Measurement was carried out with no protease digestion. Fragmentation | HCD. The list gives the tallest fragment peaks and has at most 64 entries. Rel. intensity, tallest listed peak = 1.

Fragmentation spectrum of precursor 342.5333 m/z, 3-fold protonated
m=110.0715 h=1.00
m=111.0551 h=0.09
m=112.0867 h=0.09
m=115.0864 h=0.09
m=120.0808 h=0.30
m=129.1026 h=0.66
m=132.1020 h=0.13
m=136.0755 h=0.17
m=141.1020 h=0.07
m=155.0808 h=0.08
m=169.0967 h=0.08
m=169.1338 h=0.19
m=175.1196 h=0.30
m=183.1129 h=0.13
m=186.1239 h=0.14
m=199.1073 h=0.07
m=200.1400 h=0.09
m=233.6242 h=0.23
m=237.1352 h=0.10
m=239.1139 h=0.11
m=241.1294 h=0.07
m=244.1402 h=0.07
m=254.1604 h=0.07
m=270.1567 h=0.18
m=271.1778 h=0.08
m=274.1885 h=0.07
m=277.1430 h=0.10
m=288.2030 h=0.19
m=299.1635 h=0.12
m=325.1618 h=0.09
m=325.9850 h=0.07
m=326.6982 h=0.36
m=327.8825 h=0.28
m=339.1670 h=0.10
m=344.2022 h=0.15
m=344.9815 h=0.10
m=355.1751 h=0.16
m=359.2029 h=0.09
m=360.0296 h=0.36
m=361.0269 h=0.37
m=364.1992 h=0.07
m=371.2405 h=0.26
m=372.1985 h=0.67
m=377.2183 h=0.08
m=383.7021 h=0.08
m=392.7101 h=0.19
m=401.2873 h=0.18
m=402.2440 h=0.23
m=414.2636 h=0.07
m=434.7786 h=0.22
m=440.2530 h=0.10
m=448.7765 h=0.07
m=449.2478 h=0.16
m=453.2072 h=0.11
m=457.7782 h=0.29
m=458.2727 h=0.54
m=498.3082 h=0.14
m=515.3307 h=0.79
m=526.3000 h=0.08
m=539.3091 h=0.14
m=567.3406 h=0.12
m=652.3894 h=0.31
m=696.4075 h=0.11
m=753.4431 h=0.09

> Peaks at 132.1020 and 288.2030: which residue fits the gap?
Spacing 156.1010 -> arginine (R), residue mass 156.1011.

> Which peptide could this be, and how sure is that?
KGSTHNLRL
Match probability: 0.99

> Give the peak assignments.
132.10,y1
288.20,y2
401.29,y3
515.33,y4
652.39,y5
326.70,y5++
753.44,y6
377.22,y6++
449.25,y8++
186.12,b2
271.18,y2-NH3
498.31,y4-NH3
169.10,b2-NH3
110.07,imm H
112.09,imm R-NH3

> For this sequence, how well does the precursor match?
A theoretical m/z of 342.5332 puts the error at +0.3 ppm.

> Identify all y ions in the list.
y1, y2, y3, y4, y5, y6 and y8.

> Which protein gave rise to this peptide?
Netrin receptor UNC5C (UNC5C, O95185), residues 735 to 743.